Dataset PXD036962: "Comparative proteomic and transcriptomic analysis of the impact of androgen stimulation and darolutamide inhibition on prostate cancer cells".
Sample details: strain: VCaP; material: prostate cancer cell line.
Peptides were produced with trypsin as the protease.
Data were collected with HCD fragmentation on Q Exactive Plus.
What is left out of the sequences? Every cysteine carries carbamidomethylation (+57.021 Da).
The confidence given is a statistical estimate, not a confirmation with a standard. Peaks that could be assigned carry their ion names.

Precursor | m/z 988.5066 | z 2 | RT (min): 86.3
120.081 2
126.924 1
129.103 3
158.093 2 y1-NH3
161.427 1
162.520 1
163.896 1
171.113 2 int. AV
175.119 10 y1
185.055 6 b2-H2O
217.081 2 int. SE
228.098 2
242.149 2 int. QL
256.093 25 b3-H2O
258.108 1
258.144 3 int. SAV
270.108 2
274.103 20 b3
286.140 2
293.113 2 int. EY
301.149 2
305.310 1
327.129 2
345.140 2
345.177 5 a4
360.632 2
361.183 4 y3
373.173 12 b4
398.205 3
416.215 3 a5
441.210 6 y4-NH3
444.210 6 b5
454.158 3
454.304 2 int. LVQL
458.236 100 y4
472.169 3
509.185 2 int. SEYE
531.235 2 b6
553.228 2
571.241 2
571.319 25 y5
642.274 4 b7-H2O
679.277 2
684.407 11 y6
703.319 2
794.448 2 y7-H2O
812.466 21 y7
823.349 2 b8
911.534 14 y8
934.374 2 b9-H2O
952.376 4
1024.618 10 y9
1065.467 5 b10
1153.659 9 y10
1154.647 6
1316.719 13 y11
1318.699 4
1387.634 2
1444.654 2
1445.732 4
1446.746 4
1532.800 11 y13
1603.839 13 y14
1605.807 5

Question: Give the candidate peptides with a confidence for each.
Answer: {"DSAVASEYELVQLLPGER": "99%"}

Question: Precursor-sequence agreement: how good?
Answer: m/z calculated: 988.5022. Resulting error: +4.5 ppm.